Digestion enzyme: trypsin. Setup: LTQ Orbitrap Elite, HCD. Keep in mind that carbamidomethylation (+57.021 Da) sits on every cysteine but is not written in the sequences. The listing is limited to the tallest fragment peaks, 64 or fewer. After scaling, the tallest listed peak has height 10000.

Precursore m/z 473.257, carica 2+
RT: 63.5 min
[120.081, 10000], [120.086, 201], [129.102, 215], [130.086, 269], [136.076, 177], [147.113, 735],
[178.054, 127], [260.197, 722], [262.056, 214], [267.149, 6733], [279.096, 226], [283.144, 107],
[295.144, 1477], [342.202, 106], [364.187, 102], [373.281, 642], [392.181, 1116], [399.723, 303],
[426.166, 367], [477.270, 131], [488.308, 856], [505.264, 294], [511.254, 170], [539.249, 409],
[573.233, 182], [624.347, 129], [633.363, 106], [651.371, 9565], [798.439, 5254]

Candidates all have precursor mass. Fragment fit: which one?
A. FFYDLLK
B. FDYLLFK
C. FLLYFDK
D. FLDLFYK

A (FFYDLLK).

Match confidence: 99%
Peak assignments: 147.11 y1 | 260.20 y2 | 373.28 y3 | 488.31 y4 | 651.37 y5 | 798.44 y6 | 399.72 y6²⁺ | 295.14 b2 | 573.23 b4 | 129.10 y1-H2O | 130.09 y1-NH3 | 633.36 y5-H2O | 267.15 a2 | 279.10 internal YD | 342.20 internal DLL | 392.18 internal YDL | 426.17 internal FYD | 505.26 internal YDLL | 539.25 internal FYDL | 120.08 Imm-F | 136.08 Imm-Y